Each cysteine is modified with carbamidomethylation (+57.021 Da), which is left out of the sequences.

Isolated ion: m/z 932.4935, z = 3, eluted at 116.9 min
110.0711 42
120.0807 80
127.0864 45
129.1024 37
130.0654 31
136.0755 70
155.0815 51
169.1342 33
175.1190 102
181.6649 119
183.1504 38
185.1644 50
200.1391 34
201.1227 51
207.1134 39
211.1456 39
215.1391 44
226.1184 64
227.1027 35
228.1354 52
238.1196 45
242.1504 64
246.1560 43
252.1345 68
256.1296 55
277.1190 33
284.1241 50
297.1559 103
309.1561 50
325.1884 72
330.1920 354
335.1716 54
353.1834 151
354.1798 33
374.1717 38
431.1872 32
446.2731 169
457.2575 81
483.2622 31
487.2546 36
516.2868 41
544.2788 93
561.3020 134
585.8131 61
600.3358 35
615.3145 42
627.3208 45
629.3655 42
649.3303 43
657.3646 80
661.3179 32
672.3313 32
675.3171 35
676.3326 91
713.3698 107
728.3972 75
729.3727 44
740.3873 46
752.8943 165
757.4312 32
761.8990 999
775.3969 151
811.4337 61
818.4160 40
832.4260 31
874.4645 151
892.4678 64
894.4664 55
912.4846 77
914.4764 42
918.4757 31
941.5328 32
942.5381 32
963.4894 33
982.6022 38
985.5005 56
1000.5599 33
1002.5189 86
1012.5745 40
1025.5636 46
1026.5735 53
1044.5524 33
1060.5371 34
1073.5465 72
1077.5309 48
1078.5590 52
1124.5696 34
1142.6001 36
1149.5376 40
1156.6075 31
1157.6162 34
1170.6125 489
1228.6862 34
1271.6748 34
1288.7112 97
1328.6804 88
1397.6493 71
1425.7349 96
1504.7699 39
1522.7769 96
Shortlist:
1. GPEFLIATTIMVPPGTPAQVVDDTVAR (99%)
Modifications: none; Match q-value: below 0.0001; Neutral mass: 2794.459 Da
Peak assignments:
- 761.8990: y15²⁺
- 1170.6125: y11
- 446.2731: y4
- 752.8943: y15-H2O²⁺
- 775.3969: y7
- 353.1834: internal-PPGT
- 874.4645: y8
- 561.3020: y5
- 713.3698: y14²⁺
- 297.1559: internal-PAQ
- 175.1190: y1
- 1522.7769: y15
- 1425.7349: y14
- 544.2788: b5
- 676.3326: y6
- 1328.6804: y13
- 1002.5189: y9
- 657.3646: b6
- 120.0807: imm(F)
- 912.4846: b9-H2O
- 728.3972: b7
- 1073.5465: y10
- 252.1345: internal-PPG
- 585.8131: y11²⁺
- 811.4337: y16²⁺
- 985.5005: y9-NH3
- 256.1296: a3
- 1026.5735: b10-H2O isotope
- 228.1354: internal-QV
- 201.1227: internal-TV
- 155.0815: b2
- 284.1241: b3
- 1025.5636: b10-H2O
- 127.0864: a2
- 627.3208: y12-H2O²⁺
- 215.1391: internal-TI
- 246.1560: y2
- 629.3655: a6
- 1504.7699: y15-H2O
- 374.1717: internal-PEF
- 487.2546: internal-PEFL
- 600.3358: internal-PEFLI
- 227.1027: internal-PE
- 200.1391: internal-QV-CO
- 1157.6162: b11-H2O isotope
- 1271.6748: y12
- 277.1190: internal-EF
- 431.1872: b4
- 1156.6075: b11-H2O

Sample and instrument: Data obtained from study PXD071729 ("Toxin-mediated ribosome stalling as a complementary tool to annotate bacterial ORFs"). The sample derives from Mycobacterium tuberculosis H37Rv. Proteins were proteolysed with trypsin. MS instrument: Orbitrap Eclipse.